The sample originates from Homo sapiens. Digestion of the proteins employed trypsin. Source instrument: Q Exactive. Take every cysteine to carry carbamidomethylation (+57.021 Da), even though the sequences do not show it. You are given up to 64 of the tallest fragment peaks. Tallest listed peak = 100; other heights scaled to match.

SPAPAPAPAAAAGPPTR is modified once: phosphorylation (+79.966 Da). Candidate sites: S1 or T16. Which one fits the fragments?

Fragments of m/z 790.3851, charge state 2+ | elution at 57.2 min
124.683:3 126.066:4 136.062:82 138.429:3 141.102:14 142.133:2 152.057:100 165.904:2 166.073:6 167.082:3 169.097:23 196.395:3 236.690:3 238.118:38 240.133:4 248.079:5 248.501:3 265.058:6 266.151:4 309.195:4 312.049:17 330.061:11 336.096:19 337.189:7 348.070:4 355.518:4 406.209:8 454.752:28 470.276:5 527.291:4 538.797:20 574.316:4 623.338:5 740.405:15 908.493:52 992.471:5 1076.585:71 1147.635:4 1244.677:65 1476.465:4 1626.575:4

The position is S1, as in S(ph)PAPAPAPAAAAGPPTR. The modification must be on S1, not on T16, to fit y10 at 908.493, y12 at 1076.585 and y14 at 1244.677.

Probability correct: 99%
Assigned peaks: 141.102: int. PA-CO | 167.082: b2-H3PO4 | 169.097: int. PA | 238.118: b3-H3PO4 | 240.133: int. APA | 265.058: b2 | 266.151: int. PAP | 336.096: b3 | 337.189: int. PAPA | 406.209: b5-H3PO4 | 454.752: y10^2 | 470.276: y4 | 527.291: y5 | 538.797: y12^2 | 574.316: y13^2 | 740.405: y8 | 908.493: y10 | 1076.585: y12 | 1244.677: y14